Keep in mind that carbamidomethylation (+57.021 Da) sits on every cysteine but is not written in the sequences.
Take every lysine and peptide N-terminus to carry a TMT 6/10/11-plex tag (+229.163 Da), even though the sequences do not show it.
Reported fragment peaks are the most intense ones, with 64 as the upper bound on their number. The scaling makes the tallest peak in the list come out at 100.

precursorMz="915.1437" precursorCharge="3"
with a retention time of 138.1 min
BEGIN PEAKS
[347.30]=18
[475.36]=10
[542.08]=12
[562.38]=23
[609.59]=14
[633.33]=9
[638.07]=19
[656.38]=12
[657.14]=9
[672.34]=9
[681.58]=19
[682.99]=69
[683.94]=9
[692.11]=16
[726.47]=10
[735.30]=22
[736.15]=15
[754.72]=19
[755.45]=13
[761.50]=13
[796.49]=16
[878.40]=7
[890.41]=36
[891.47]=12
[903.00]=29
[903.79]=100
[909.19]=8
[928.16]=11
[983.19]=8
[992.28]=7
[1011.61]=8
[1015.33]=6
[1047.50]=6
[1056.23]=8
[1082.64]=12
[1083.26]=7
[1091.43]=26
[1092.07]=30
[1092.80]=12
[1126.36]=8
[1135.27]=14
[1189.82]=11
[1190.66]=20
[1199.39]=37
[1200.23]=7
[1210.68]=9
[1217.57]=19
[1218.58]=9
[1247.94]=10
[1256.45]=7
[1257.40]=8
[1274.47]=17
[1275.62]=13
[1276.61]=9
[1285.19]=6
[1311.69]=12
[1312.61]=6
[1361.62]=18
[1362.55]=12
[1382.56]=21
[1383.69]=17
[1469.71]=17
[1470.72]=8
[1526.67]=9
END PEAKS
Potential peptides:
#1 LLNLLSQAQTASGPMVEQASQDGR - very high
Monoisotopic mass: 2742.4173 Da; Error: -2.9 ppm; Matched intensity: 51%; Backbone bonds with an ion: 16 of 23; From protein: Apolipoprotein A-II (apoa2, A0A671WM58); Precursor neutral mass: 2742.409 Da; Order not shown by the fragments: L1-L5, S6-Q7, P14-M15, D22-G23
Peak labels:
1199.39	b(21) 2+
890.41	y(8)
1092.07	b(19) 2+
562.38	y(5)
735.30	b(12) 2+
1217.57	y(11)
681.58	y(13) 2+
638.07	y(12) 2+
1361.62	y(13)
347.30	y(3)
1274.47	y(12)
1469.71	b(12)
796.49	b(5)
1135.27	b(20) 2+
761.50	y(7)
1275.62	y(12) 13C
1362.55	y(13) 13C
891.47	y(8) 13C
1311.69	b(10)
1082.64	b(8)
475.36	y(4)
726.47	b(12)-H2O 2+
633.33	y(6)
1526.67	b(13)
1218.58	y(11) 13C
1210.68	b(9)
672.34	y(13)-H2O 2+
909.19	precursor-H2O 3+
1470.72	b(12) 13C
1126.36	b(20)-H2O 2+
1011.61	b(7)
1056.23	b(18) 2+
983.19	b(17)-H2O 2+
878.40	b(15) 2+
992.28	b(17) 2+
1285.19	b(23) 2+
1312.61	b(10) 13C

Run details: Organism of origin: Sparus aurata. The protease used was trypsin. Fragmentation mode: CID. MS2 resolution: low (0.5 m/z tolerance).